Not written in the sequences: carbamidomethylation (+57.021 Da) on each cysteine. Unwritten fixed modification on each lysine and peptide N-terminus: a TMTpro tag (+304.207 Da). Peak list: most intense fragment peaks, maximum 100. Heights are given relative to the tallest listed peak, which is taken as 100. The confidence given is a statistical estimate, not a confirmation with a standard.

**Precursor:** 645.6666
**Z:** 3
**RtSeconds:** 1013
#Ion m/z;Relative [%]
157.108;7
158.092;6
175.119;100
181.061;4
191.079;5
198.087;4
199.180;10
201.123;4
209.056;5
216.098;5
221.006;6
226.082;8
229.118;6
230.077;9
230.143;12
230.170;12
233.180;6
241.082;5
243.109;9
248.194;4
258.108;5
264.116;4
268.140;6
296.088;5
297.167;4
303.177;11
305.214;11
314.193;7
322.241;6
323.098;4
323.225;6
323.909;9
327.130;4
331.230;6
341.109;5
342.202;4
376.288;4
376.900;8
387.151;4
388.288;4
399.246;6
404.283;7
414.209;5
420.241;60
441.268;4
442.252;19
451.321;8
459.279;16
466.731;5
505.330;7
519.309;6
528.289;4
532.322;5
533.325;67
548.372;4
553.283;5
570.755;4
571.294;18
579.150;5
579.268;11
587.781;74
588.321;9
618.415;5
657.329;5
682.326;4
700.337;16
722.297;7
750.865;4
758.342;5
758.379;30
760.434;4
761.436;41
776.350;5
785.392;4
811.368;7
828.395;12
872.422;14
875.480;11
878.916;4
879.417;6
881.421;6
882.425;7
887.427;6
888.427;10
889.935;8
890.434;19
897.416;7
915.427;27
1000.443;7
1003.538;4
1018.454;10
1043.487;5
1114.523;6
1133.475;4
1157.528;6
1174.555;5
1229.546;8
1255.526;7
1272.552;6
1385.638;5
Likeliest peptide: DLLDNQSQEEQRR [99%]
Modifications: only the fixed ones | Chemical formula: C72[13C]7H132N24[15N]2O30 | Theoretical neutral mass: 1933.9778 Da | Intensity explained: 65% | Backbone bonds with an ion: 8 of 12 | Observed mass: 1933.978 Da
Fragment ions: y1 175.119, y9(2+) 587.781, b2 533.325, b1 420.241, b4 761.436, y12(2+) 758.379, y7-NH3 915.427, y3-NH3 442.252, y4-NH3 571.294, y5-NH3 700.337, y3 459.279, b12-NH3(2+) 872.422, y3(2+) 230.143, y6-NH3 828.395, y9-NH3(2+) 579.268, cleaved tag 305.214, b5 875.480, internal NQ 243.109, internal DN 230.077, y4 588.321, y1-H2O 157.108, y2-NH3 314.193, a2 505.330, internal LD 229.118, y10-NH3 1272.552, y9-NH3 1157.528, y1-NH3 158.092, y9 1174.555, y11-NH3 1385.638, internal QE 258.108, y7(2+) 466.731, y8-NH3 1043.487, internal QS 216.098, y6-H2O(2+) 414.209, a3 618.415, y3-H2O 441.268, b6 1003.538, internal QS-H2O 198.087, internal QEE 387.151, internal LD-CO 201.123, internal LLD 342.202

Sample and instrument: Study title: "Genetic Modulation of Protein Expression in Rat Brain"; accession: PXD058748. Biological source: Rattus norvegicus. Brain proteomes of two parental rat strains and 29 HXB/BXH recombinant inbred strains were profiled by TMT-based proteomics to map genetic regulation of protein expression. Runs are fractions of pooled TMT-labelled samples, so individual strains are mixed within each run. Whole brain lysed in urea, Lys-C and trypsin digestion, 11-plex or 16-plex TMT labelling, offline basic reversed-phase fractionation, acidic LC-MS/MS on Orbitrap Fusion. The sample: material: whole brain. Cleaved with trypsin. Spectra were acquired by HCD fragmentation; the instrument was Orbitrap Fusion.